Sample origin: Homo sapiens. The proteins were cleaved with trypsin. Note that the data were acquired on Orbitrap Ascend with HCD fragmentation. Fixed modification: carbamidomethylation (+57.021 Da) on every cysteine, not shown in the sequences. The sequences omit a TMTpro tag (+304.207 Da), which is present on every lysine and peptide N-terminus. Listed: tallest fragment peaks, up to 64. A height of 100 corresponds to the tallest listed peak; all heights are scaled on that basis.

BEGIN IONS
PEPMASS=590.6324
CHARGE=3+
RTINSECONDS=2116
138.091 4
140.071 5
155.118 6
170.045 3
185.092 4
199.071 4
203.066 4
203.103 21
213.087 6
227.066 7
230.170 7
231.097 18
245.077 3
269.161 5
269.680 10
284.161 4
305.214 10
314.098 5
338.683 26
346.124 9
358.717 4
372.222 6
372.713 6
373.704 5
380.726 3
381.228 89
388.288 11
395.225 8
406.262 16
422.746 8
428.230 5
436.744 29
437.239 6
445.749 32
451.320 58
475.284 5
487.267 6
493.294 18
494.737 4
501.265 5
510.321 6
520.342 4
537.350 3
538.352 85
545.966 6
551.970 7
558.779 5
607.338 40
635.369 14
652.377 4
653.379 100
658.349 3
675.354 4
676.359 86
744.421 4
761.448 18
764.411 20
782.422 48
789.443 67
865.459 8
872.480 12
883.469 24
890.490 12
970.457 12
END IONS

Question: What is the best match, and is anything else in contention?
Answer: TSNS[Phospho]LTEDSK - very high

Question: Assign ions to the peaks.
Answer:
| m/z | ion |
|---|---|
| 203.066 | int(DS) |
| 203.103 | int(TE-CO) |
| 213.087 | int(TE-H2O) |
| 227.066 | int(ED-H2O) |
| 231.097 | int(TE) |
| 245.077 | int(ED) |
| 269.680 | y(2)^2 |
| 305.214 | intact tag |
| 346.124 | int(TED) |
| 406.262 | b(1) |
| 451.320 | y(1) |
| 475.284 | b(2)-H2O |
| 493.294 | b(2) |
| 520.342 | y(2)-H2O |
| 538.352 | y(2) |
| 607.338 | b(3) |
| 635.369 | y(3)-H2O |
| 653.379 | y(3) |
| 676.359 | b(4)-H3PO4 |
| 764.411 | y(4)-H2O |
| 782.422 | y(4) |
| 789.443 | b(5)-H3PO4 |
| 865.459 | y(5)-H2O |
| 883.469 | y(5) |
| 890.490 | b(6)-H3PO4 |
| 970.457 | b(6)-H2O |